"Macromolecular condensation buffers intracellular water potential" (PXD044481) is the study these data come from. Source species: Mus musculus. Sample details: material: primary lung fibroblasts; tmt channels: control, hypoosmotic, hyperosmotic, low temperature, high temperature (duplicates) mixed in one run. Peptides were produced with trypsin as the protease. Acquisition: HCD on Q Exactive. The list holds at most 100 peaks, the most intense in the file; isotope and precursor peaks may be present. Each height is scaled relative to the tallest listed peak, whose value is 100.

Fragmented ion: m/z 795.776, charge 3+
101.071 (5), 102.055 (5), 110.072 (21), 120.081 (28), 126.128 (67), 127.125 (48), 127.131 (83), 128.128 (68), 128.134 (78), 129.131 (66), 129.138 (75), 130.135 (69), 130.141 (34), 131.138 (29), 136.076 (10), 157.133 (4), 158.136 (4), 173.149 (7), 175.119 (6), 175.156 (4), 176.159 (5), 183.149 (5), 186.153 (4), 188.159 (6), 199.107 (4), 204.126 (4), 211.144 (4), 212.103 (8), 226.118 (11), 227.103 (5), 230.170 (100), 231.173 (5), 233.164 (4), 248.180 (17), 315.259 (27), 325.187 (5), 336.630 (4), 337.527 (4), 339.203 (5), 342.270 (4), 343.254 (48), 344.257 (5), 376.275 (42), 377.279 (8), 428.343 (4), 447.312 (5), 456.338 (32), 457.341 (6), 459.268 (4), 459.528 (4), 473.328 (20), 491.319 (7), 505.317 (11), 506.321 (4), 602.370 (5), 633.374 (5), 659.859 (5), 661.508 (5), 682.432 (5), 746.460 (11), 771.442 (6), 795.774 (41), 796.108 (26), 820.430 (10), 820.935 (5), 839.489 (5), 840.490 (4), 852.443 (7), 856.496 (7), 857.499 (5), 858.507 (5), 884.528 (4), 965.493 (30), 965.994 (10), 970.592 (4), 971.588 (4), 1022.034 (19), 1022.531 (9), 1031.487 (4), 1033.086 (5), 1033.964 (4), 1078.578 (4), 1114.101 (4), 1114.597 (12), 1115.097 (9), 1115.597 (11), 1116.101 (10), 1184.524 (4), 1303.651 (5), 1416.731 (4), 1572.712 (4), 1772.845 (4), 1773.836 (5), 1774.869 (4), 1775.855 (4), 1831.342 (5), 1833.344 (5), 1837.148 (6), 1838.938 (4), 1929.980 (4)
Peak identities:
y1 +K(+229.16)	376.275
y2 +E	505.317
y3 +Q	633.374
y4 +L	746.460
y8	1303.651
y9 +L	1416.731
y12^2 +SSI	852.443
y14 +PE	1929.980
y14^2	965.493
y15^2 +L	1022.034
b1 +(+229.16)-I	343.254
b2 +L	456.338
b4 +PE	682.432
b6 +SS	856.496
a1	315.259
a2	428.343
precursor^3	795.774
Q immonium	101.071
E immonium	102.055
F immonium	120.081
intact tag	230.170
tag reporter	126.128
tag reporter	127.125
tag reporter	127.131
tag reporter	128.128
tag reporter	128.134
tag reporter	129.131
tag reporter	129.138
tag reporter	130.135
tag reporter	130.141
tag reporter	131.138
intact tag isotope	231.173
b1 isotope	344.257
y1 isotope	377.279
b2 isotope	457.341
y2 isotope	506.321
precursor^3 isotope	796.108
b6 isotope	857.499
b6 2nd isotope	858.507
y14^2 isotope	965.994
y15^2 isotope	1022.531
Possible sequences:
- (+229.16)-ILPESSILFLC(+57.02)DLQEK(+229.16) + a sodium ion in place of a proton (+21.982 Da) (site open), probability 90%
Source protein: Isochorismatase domain-containing protein 2A (Isoc2a, P85094) | Location: 11-26 | Organism: Mus musculus